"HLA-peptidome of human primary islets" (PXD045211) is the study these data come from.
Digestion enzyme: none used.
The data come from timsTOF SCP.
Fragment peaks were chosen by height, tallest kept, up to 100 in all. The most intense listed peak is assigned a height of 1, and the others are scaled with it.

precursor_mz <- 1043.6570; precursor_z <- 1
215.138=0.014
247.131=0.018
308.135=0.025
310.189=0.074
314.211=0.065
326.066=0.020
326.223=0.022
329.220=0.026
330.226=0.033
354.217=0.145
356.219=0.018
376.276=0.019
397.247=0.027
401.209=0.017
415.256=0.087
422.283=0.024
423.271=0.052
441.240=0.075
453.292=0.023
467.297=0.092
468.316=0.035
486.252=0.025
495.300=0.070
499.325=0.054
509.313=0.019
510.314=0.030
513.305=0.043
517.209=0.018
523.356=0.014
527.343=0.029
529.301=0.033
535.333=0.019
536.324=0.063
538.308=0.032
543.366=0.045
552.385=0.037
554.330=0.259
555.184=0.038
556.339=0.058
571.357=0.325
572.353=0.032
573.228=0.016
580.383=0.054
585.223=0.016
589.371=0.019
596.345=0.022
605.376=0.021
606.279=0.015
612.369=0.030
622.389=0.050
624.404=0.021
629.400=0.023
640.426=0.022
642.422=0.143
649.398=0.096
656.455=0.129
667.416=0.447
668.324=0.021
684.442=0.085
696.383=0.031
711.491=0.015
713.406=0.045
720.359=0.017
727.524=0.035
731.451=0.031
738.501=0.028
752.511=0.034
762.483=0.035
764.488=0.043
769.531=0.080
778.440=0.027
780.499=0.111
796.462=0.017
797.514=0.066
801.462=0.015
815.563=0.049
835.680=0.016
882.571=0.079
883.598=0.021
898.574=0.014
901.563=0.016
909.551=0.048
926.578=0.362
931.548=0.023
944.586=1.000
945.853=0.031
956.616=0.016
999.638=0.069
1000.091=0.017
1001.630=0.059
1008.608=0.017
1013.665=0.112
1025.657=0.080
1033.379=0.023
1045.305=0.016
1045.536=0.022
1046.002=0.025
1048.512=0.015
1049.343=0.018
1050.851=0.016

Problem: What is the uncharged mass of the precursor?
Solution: Mass (neutral) 1042.650 Da, computed as (m/z − 1.00728) × 1.

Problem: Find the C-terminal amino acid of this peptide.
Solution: Valine, V.

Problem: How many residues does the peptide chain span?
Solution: Length: 9 residues.

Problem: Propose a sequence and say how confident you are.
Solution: SLITRLLEV
Confidence: 99%

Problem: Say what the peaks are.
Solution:
mz,ion
247.131,y2
314.211,b3
356.219,internal LLE
397.247,b4-H2O
415.256,b4
543.366,a5
554.330,b5-NH3
571.357,b5
572.353,b5 iso1
612.369,y5-NH3
629.400,y5
656.455,a6
667.416,b6-NH3
684.442,b6
780.499,b7-NH3
898.574,a8
909.551,b8-NH3
926.578,b8
956.616,y8

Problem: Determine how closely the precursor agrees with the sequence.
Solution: That is an error of +10.6 ppm, since the calculated m/z is 1043.6459.

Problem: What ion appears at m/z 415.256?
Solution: The peak at m/z 415.256 is assigned to b4, which represents the first 4 residues (SLIT), charge 1+.

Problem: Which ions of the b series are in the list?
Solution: b3, b4, b5, b6 and b8.